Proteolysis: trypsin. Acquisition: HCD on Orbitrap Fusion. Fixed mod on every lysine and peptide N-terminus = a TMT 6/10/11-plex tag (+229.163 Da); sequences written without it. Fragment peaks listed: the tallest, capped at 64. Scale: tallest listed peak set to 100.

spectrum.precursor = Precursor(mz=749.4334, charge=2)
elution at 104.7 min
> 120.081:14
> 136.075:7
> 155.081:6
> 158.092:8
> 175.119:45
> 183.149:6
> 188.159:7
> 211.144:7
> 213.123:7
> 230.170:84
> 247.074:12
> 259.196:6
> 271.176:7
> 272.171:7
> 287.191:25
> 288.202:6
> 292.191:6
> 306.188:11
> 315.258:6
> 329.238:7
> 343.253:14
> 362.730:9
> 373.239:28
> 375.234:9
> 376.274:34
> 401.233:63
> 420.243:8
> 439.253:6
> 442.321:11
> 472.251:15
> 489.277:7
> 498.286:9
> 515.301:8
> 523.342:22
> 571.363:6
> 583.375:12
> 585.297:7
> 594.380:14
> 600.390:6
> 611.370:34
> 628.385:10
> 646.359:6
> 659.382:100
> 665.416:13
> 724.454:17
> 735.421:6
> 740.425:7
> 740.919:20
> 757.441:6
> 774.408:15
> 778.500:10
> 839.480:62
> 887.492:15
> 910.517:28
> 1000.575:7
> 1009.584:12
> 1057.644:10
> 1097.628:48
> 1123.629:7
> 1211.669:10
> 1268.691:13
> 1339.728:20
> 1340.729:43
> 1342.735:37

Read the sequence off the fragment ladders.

The 2+ precursor at m/z 749.4334 corresponds to a neutral mass of 1496.852 Da.

With water plus a proton (19.018) as the starting point, the y ladder from the C-terminus reads:
y1 175.119: +156.101 = R
y2 288.202: +113.083 = L/I
y3 375.234: +87.032 = S
y4 489.277: +114.043 = N
y6 659.382: +170.105 = a mass that would fit A + V, or G + L/I
y7 774.408: +115.026 = D
y8 887.492: +113.084 = L/I
y9 1000.575: +113.083 = L/I
y10 1097.628: +97.053 = P
y11 1211.669: +114.041 = N
Last y -> MH+ (whole peptide): 286.19 = G with the terminal +229.16

b ions, from the N-terminus, starting at a proton (1.007):
b1 287.191: +286.184 = G with the terminal +229.16
b2 401.233: +114.042 = N
b3 498.286: +97.053 = P
b4 611.370: +113.084 = L/I
b5 724.454: +113.084 = L/I
b6 839.480: +115.026 = D
b7 910.517: +71.037 = A
b8 1009.584: +99.067 = V
b9 1123.629: +114.045 = N
The last b ion falls 356.22 short of MH+ minus water, which corresponds to a gap of unknown composition

The matched sequence, GNPLLDAVNSLR, has a theoretical mass of 1496.851 Da. The masses do not tell L from I, so that choice is not read from the ladders.

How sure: 0.99
Fragment assignments: 175.119 y1; 288.202 y2; 375.234 y3; 489.277 y4; 659.382 y6; 774.408 y7; 887.492 y8; 1000.575 y9; 1097.628 y10; 1211.669 y11; 287.191 b1; 401.233 b2; 498.286 b3; 611.370 b4; 724.454 b5; 839.480 b6; 910.517 b7; 1009.584 b8; 1123.629 b9; 158.092 y1-17; 271.176 y2-17; 472.251 y4-17; 259.196 a1; 373.239 a2; 583.375 a4; 740.425 precursor-18^2; 740.919 precursor-17^2; 183.149 int PL-28; 211.144 int PL; 439.253 int PLLD; 230.170 whole tag